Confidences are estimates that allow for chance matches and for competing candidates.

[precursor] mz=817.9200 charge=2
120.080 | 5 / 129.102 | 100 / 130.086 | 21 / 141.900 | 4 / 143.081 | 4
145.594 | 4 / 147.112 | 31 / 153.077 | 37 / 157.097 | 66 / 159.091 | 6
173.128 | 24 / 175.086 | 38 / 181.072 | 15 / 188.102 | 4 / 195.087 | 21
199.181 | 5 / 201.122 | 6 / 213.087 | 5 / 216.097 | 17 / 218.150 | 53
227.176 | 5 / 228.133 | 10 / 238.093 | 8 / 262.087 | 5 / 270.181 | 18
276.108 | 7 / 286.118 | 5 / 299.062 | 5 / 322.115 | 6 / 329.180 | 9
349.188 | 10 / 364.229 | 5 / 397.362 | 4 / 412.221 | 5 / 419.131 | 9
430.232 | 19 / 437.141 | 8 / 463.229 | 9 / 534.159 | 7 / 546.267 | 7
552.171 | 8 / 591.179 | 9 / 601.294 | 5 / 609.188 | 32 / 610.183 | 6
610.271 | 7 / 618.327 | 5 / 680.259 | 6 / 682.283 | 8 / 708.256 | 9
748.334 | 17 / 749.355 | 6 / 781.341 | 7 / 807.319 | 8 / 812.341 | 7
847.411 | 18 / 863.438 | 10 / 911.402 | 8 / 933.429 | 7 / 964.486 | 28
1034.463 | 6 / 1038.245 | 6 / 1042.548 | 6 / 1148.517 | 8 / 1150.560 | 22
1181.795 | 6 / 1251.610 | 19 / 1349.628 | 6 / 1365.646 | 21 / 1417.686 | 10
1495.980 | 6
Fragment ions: y1 (147.11); y2 (218.15); y4 (430.23); y7 (863.44); y8 (964.49); y9 (1150.56); y10 (1251.61); y11 (1365.65); b1 (157.10); b2 (270.18); b8 (1042.55); b11 (1417.69); y1-NH3 (130.09); y2-NH3 (201.12); y4-H2O (412.22); a1 (129.10); internal-NT-CO (188.10); internal-PD (213.09); internal-NT (216.10); internal-LN (228.13); internal-LNT (329.18); immonium W (159.09)
Peptide call: [+43.0058]-LLNTWTNRYPDAK
Certainty: very strong
Modifications: carbamylation on the N-terminus
Formula: C73H111N21O22
Monoisotopic mass: 1633.8213 Da
Bond coverage: 10 of 12
Protein: DNA-dependent protein kinase catalytic subunit (PRKDC, P78527)
Protein's organism: Homo sapiens
Neutral mass: 1633.825 Da

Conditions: Taxon: Homo sapiens. Conditions of this sample: material: lung tissue; clinical group: lung squamous cell carcinoma tumor; method: label-free LC-MS/MS, Q Exactive, basic reversed-phase fractionation; fraction: bRPLC fraction 08. Proteolytic enzyme: trypsin. Fragmented by HCD.